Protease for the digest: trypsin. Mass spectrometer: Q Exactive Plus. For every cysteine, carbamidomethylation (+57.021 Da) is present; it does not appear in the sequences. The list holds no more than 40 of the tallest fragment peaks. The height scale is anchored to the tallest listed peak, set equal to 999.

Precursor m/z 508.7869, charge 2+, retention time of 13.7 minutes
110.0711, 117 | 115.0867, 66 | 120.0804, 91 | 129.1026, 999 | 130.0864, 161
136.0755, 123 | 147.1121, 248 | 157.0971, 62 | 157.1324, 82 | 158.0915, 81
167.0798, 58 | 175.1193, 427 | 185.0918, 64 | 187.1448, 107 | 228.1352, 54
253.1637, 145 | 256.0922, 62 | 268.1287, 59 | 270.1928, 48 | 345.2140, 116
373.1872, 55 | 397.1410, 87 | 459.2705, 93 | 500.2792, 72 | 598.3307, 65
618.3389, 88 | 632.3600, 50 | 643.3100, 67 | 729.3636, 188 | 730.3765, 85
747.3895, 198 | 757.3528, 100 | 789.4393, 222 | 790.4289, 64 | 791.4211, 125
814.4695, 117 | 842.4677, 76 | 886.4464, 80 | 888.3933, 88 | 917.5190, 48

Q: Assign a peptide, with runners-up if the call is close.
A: IREGAAMIR, confident, 99%

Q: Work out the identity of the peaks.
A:
ion	m/z
y1-NH3+	158.0915
y1+	175.1193
b2-NH3+	253.1637
b2+	270.1928
precursor-NH3++	500.2792
b6+	598.3307
y6+	618.3389
b7+	729.3636
y7+	747.3895
b8+	842.4677
y8-NH3+	886.4464

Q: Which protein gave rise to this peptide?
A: Pyridoxal 5'-phosphate synthase subunit PDX1.1 (PDX11, O80448), residues 156 to 164 (not unique: other genes encoding it, 6).

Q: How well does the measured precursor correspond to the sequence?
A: The mass error is -0.4 ppm, as the calculated m/z is 508.7871.